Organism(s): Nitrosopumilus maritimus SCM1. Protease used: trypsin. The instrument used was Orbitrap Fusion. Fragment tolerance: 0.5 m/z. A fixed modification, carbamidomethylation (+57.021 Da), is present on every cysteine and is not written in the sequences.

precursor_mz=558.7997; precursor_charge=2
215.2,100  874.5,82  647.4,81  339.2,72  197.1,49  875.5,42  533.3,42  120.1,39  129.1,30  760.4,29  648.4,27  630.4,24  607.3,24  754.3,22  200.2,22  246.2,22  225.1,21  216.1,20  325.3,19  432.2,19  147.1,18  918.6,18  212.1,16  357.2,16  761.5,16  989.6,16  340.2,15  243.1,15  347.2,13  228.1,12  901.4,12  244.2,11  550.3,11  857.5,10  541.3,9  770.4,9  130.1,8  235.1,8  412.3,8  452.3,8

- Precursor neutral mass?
  In daltons, 1115.585, from (m/z − 1.00728) × 2.

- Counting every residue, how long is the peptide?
  It has 10 residues.

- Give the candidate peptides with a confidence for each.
  EINLNTGEVK (almost certain, 99%)

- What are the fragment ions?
  - 215.2: a2
- 874.5: y8
- 647.4: y6
- 339.2: b3-H2O
- 875.5: y8 13C
- 533.3: y5
- 129.1: y1-H2O
- 760.4: y7
- 648.4: y6 13C
- 630.4: y6-NH3
- 246.2: y2
- 225.1: b2-H2O
- 432.2: y4
- 147.1: y1
- 357.2: b3
- 761.5: y7 13C
- 243.1: b2
- 228.1: y2-H2O
- 857.5: y8-NH3
- 452.3: b4-H2O

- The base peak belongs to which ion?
  At m/z 215.2 the ion is a2, which denotes the first 2 residues (EI), charge 1+, minus CO.